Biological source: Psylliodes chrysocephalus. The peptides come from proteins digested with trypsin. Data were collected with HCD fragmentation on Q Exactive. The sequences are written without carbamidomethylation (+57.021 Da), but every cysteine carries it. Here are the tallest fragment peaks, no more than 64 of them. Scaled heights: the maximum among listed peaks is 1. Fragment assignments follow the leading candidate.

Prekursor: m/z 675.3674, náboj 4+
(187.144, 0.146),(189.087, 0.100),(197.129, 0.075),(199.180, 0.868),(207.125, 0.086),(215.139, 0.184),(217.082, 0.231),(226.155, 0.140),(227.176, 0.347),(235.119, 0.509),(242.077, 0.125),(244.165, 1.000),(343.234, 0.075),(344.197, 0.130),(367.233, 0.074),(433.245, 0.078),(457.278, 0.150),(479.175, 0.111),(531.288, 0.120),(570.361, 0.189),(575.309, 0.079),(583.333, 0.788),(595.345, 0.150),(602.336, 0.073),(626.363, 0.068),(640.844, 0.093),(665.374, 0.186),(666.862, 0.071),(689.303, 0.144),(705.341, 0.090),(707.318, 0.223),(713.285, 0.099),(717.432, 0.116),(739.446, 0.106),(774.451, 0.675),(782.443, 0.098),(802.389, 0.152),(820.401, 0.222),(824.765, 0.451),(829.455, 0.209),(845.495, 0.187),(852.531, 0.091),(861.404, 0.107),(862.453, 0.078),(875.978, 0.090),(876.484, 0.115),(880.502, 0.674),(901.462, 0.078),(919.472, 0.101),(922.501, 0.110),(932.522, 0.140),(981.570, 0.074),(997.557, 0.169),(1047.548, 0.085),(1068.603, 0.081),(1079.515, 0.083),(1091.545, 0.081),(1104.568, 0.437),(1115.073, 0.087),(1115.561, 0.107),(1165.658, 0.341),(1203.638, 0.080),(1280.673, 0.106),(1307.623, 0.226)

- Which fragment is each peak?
    244.17 y2 +PK
  626.36 y5 +RPE
  739.45 y6 +L
  852.53 y7 +L
  981.57 y8 +E
  1068.60 y9 +S
  1165.66 y10 +P
  583.33 y10^2
  640.84 y11^2 +D
  782.44 y14^2 +GII
  880.50 y16^2 +PV
  997.56 y18^2 +PH
  665.37 y18^3
  824.77 y22^3
  862.45 y23^3 +L
  227.18 b2 +IL
  705.34 b6
  226.16 y2-H2O
  199.18 a2
  189.09 int SE-CO
  197.13 int PV
  207.13 int PH-CO
  217.08 int SE
  235.12 int PH
  367.23 int PVGI
  479.18 int SEFD
  595.35 int PVGIID

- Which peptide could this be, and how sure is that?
  ILSEFDPHPVGIIDPSELLRPEPK, probability 99%

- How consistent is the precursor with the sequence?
  m/z (calc) = 675.3667; error = +1.0 ppm.

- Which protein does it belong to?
  Inositol oxygenase (PSYICH_LOCUS14966, A0A9P0D9T4), residues 3 to 26.

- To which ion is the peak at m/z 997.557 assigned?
  The peak at m/z 997.557 belongs to y18^2, i.e. the last 18 residues (PHPVGIIDPSELLRPEPK), charge 2+.

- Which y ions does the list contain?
  y2, y5, y6, y7, y8, y9, y10, y11, y14, y16, y18, y22 and y23.